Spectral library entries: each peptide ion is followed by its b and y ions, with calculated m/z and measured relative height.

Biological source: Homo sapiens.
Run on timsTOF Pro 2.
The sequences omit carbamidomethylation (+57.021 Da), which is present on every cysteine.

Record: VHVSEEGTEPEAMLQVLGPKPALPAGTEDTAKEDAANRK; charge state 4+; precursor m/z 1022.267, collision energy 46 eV
336.203 38 b3
423.235 47 b4
552.278 68 b5
674.358 44 y6
681.320 65 b6
755.348 100 b14++
803.401 69 y7
953.964 97 b18++
968.432 34 b9
1002.491 59 b19++
1119.080 31 y22++
1673.809 7 y16

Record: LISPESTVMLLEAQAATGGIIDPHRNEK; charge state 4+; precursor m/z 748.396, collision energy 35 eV
227.175 43 b2
314.207 71 b3
390.709 47 y6++
589.817 45 y10++
618.328 89 y11++
668.852 63 y12++
704.371 100 y13++
728.383 33 b7
739.889 70 y14++
780.411 61 y6
803.918 38 y15++
827.451 37 b8
839.437 51 y16++
895.438 49 y7
903.958 27 y17++
958.491 79 b9
960.500 82 y18++
1008.522 31 y8
1017.042 47 y19++
1071.575 28 b10
1082.563 59 y20++
1132.097 39 y21++
1184.660 24 b11
1223.138 5 b24++
1226.137 40 y23++
1235.649 22 y11
1290.658 34 y24++

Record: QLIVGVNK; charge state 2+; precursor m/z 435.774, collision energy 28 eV
261.156 8 y2
355.234 19 b3
360.224 12 y3
417.246 20 y4
511.324 3 b5
516.314 100 y5
629.398 68 y6
724.435 1 b7
742.482 23 y7

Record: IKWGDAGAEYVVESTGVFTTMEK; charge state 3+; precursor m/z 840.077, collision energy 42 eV
242.186 20 b2
276.155 26 y2
400.208 16 b8++
407.196 24 y3
428.218 15 y7++
428.266 13 b3
464.730 21 b9++
485.287 12 b4
508.244 37 y4
546.261 47 b10++
550.768 12 y10++
595.796 27 b11++
600.314 36 b5
609.291 50 y5
615.290 14 y11++
645.330 33 b12++
664.824 16 y12++
671.351 27 b6
709.851 16 b13++
728.373 7 b7
753.367 13 b14++
756.360 74 y6
799.410 29 b8
832.402 15 b16++
855.428 24 y7
860.411 12 y15++
881.936 17 b17++
912.450 100 y8
928.452 58 b9
955.470 9 b18++
1013.497 65 y9
1091.516 69 b10
1100.529 84 y10
1122.038 6 b21++
1139.023 13 y21++
1186.559 15 b22++
1190.584 82 b11
1229.572 40 y11
1289.652 30 b12
1328.640 18 y12
1418.695 16 b13
1427.709 6 y13
1505.727 23 b14

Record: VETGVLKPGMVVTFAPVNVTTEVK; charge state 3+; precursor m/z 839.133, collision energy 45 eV
229.118 6 b2
246.181 4 y2
330.166 3 b3
338.697 1 y6++
375.224 2 y3
387.187 7 b4
395.719 1 y7++
412.747 1 b8++
441.258 1 b9++
445.253 1 y8++
476.271 4 y4
486.256 12 b5
493.779 19 y9++
506.778 6 b10++
529.298 4 y10++
556.313 4 b11++
577.319 16 y5
599.340 10 b6
602.832 1 y11++
605.847 3 b12++
653.356 1 y12++
656.371 5 b13++
676.388 8 y6
702.890 1 y13++
727.435 7 b7
729.905 3 b14++
752.424 1 y14++
765.423 2 b15++
790.430 27 y7
813.950 1 b16++
824.488 1 b8
846.455 1 y16++
863.484 1 b17++
881.509 3 b9
889.499 10 y8
894.982 2 y17++
920.505 1 b18++
959.029 3 y18++
970.040 3 b19++
986.552 100 y9
1012.550 15 b10
1015.571 3 y19++
1020.564 1 b20++
1057.589 26 y10
1065.106 1 y20++
1071.087 1 b21++
1093.616 4 y21++
1111.618 18 b11
1135.609 1 b22++
1144.140 5 y22++
1204.657 11 y11
1208.661 1 y23++
1210.686 7 b12
1305.705 9 y12
1311.734 4 b13
1404.773 3 y13
1458.802 1 b14
1503.842 1 y14
1529.840 2 b15
1626.892 1 b16
1691.904 1 y16

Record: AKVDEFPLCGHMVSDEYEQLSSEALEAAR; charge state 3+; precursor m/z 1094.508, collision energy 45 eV
299.208 6 b3
414.235 40 b4
446.236 45 y4
543.277 49 b5
559.320 39 y5
587.807 65 y11++
627.800 21 b11++
630.357 39 y6
690.346 36 b6
693.321 100 b12++
733.860 61 y13++
742.855 74 b13++
759.400 52 y7
843.884 89 b15++
846.432 40 y8
900.483 69 b8
908.406 96 b16++
933.464 89 y9
989.937 53 b17++
1014.465 55 y18++
1046.548 18 y10
1054.459 75 b18++
1117.535 21 b10
1174.606 44 y11
1303.649 31 y12
1418.644 6 b25++
1434.644 56 y25++
1466.712 91 y13

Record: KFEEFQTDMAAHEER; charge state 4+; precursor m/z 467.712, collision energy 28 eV
285.635 82 y4++
356.672 100 y6++
433.204 60 y3
479.706 84 y8++
530.230 73 y9++
534.256 42 b4
570.263 30 y4
594.259 72 y10++
641.300 66 y5
681.324 5 b5
712.337 44 y6
718.319 5 b12++
843.378 37 y7
958.405 12 y8

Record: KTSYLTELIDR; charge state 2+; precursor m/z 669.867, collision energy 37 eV
290.146 36 y2
317.182 63 b3
403.230 34 y3
480.245 46 b4
516.314 68 y4
593.329 27 b5
645.357 37 y5
694.377 34 b6
746.404 36 y6
859.488 100 y7
936.504 35 b8
1022.552 53 y8
1049.588 28 b9
1109.584 46 y9
1164.615 19 b10
1210.631 43 y10

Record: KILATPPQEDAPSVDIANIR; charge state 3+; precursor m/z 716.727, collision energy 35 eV
288.203 17 y2
312.708 14 b6++
351.201 19 y6++
355.270 15 b3
402.246 12 y3
426.307 15 b4
473.283 34 y4
489.785 31 b9++
492.777 100 y9++
527.355 41 b5
528.296 27 y10++
547.298 49 b10++
582.817 59 b11++
585.809 30 y11++
586.367 22 y5
624.408 19 b6
631.343 22 b12++
650.331 19 y12++
674.859 16 b13++
701.394 39 y6
721.461 19 b7
724.393 34 b14++
762.886 16 y14++
781.907 19 b15++
800.462 19 y7
811.413 54 y15++
849.519 20 b8
861.936 28 y16++
887.495 29 y8
897.455 14 y17++
978.562 13 b9
984.547 99 y9
987.531 14 b19++
1055.584 28 y10
1093.589 16 b10
1164.626 54 b11
1170.611 28 y11
1299.654 10 y12
1348.711 17 b13

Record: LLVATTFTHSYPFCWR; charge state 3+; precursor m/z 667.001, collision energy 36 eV
227.175 56 b2
361.198 45 y2
521.229 59 y3
576.756 86 y8++
627.280 80 y9++
668.297 65 y4
700.814 17 y10++
751.338 69 y11++
765.350 99 y5
801.862 100 y12++
837.380 58 y13++
886.914 89 y14++
928.413 56 y6
943.456 64 y15++
984.551 43 b9
1015.445 42 y7
1152.504 17 y8
1253.552 14 y9

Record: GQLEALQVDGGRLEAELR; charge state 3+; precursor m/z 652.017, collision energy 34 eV
288.203 19 y2
299.171 14 b3
417.246 9 y3
428.214 8 b4
472.270 13 y8++
488.283 19 y4
499.251 11 b5
500.780 17 y9++
558.294 24 y10++
607.828 19 y11++
617.325 11 y5
671.857 12 y12++
728.399 26 y13++
730.409 13 y6
740.394 15 b7
763.918 31 y14++
769.402 5 b15++
828.439 100 y15++
833.923 14 b16++
839.462 11 b8
884.981 46 y16++
886.510 1 y7
890.465 18 b17++
1000.553 8 y9
1115.580 7 y10
1466.760 4 b14